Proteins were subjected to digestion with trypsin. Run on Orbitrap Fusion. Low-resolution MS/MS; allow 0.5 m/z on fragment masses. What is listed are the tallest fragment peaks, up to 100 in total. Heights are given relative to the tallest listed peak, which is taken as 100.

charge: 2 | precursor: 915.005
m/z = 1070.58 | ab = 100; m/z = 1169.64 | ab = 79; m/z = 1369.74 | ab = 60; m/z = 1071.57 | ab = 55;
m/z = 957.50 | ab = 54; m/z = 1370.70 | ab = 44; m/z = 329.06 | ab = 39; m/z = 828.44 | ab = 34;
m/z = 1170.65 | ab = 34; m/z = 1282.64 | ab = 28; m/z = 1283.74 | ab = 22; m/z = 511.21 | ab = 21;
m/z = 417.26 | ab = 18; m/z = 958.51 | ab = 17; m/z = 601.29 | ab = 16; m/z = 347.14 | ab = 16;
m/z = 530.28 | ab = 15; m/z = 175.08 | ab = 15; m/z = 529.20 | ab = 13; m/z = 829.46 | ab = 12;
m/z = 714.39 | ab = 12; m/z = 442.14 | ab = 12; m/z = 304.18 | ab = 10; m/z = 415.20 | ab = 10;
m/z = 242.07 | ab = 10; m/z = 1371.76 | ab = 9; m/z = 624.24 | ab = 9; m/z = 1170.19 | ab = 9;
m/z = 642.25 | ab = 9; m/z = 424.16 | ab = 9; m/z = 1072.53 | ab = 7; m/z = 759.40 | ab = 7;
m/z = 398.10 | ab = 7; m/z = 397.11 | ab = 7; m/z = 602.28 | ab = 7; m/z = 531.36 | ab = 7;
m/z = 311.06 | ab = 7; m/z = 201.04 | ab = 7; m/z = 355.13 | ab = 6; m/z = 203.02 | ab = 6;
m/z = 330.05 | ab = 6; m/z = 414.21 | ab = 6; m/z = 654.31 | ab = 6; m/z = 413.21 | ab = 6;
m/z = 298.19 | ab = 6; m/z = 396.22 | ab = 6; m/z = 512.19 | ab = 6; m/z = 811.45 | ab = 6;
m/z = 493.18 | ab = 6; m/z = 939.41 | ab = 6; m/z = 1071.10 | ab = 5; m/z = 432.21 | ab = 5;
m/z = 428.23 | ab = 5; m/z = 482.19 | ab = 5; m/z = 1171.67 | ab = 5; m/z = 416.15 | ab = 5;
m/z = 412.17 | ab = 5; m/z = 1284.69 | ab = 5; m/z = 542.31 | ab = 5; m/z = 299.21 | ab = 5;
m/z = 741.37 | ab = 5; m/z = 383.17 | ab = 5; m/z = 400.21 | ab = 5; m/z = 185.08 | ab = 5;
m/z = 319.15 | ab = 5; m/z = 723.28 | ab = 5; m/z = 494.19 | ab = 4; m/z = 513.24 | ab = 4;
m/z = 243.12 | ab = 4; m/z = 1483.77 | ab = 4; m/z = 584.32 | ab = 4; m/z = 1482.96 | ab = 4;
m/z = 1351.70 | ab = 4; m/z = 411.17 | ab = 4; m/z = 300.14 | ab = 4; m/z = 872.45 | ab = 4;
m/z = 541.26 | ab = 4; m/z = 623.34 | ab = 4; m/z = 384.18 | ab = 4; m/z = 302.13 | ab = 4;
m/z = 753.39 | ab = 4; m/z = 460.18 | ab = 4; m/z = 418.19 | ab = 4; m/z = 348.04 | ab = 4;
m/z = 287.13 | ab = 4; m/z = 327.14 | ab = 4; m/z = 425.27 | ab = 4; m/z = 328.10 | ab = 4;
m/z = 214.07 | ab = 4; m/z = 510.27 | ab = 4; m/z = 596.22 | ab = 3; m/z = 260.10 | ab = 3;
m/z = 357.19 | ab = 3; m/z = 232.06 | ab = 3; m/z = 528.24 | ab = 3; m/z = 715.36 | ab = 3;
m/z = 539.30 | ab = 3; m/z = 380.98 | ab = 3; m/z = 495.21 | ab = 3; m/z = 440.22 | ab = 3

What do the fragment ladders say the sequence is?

The neutral mass is 1827.995 Da for the 2+ precursor at m/z 915.005.

y series from the C-terminal end, starting value H2O + H+ (19.018):
y1 175.08: +156.06 = R
y2 304.18: +129.10 = E
y3 417.26: +113.08 = L/I
y4 530.28: +113.02 = L/I
y5 601.29: +71.01 = A
y6 714.39: +113.10 = L/I
y7 828.44: +114.05 = N
y8 957.50: +129.06 = E
y9 1070.58: +113.08 = L/I
y10 1169.64: +99.06 = V
y12 1369.74: +200.10 = tentatively A + E, or L/I + S, or T + V, order unknown
y13 1482.96: +113.22 = L/I
Last y -> MH+ (whole peptide): 346.04 = tentatively C(+57.02) + W, order unknown

The b ladder begins at 1.007 (a proton) and is read from the N-terminus:
b2 203.02: +202.01 = tentatively A + M, or D + S, or T + T, order unknown
b3 260.10: +57.08 = G
b4 347.14: +87.04 = S
b5 460.18: +113.04 = L/I
b? 759.40: +299.22 = tentatively L/I + W, order unknown
b? 872.45: +113.05 = L/I

Result: {202.01}GSL{200.10}VLENLALLER, incomplete where a mass is shown. Any L could be I.

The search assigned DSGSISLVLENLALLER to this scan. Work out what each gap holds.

- DS: calculated 202.059, observed 202.01
- SL: calculated 200.116, observed 200.10
The whole peptide comes to 1827.994 Da, against 1827.995 measured.

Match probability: 99%
Peak identities: 175.08 is y1+, 304.18 is y2+, 417.26 is y3+, 530.28 is y4+, 601.29 is y5+, 714.39 is y6+, 828.44 is y7+, 957.50 is y8+, 1070.58 is y9+, 1169.64 is y10+, 1369.74 is y12+, 1482.96 is y13+, 203.02 is b2+, 260.10 is b3+, 347.14 is b4+, 460.18 is b5+, 759.40 is b8+, 872.45 is b9+, 287.13 is y2-NH3+, 400.21 is y3-NH3+, 584.32 is y5-NH3+, 811.45 is y7-NH3+, 939.41 is y8-H2O+, 1351.70 is y12-H2O+, 185.08 is b2-H2O+, 242.07 is b3-H2O+, 329.06 is b4-H2O+, 442.14 is b5-H2O+, 529.20 is b6-H2O+, 642.25 is b7-H2O+, 741.37 is b8-H2O+, 232.06 is a3+, 319.15 is a4+, 432.21 is a5+, 1282.64 is y11+ or b13-NH3+, 418.19 is y3+ 13C, 531.36 is y4+ 13C, 602.28 is y5+ 13C, 715.36 is y6+ 13C, 829.46 is y7+ 13C, 958.51 is y8+ 13C, 1370.70 is y12+ 13C, 1483.77 is y13+ 13C